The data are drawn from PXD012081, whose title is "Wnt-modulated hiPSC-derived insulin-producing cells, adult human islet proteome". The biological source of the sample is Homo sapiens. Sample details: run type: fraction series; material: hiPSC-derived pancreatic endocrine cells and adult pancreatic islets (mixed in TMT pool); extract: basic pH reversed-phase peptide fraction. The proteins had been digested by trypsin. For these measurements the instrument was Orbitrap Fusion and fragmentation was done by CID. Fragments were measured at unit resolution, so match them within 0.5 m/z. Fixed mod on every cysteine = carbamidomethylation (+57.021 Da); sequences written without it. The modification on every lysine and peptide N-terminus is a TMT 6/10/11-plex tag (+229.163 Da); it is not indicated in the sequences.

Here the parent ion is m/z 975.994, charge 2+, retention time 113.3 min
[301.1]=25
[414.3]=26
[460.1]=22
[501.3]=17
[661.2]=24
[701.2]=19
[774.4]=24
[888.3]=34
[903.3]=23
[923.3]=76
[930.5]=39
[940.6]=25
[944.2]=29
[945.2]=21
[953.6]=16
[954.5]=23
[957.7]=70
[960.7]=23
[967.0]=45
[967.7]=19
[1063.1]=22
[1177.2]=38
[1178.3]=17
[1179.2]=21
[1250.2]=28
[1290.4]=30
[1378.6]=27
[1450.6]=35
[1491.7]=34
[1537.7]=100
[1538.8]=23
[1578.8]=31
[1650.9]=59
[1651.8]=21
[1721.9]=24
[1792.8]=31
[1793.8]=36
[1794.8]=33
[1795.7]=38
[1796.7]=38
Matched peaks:
301.1: b1
414.3: b2
460.1: y4
501.3: b3
661.2: b4
701.2: y6
774.4: b5
888.3: b6
903.3: y8
967.0: precursor-H2O(2+)
1177.2: y10
1178.3: y10 iso1
1290.4: y11
1378.6: b10
1450.6: y12
1491.7: b11
1537.7: y13
1538.8: y13 iso1
1578.8: b12
1650.9: y14
1651.8: y14 iso1
Peptide call: AISCLNCMAQLSPTR 0.99
Mods: only the fixed ones
Chemical formula: C77[13C]4H140N23[15N]O25S3
Monoisotopic mass: 1949.9688 Da
Intensity explained: 52%
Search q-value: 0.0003
Protein match: Wolframin (WFS1, O76024)
Organism: Homo sapiens
Order not shown by the fragments: M8-A9, P13-R15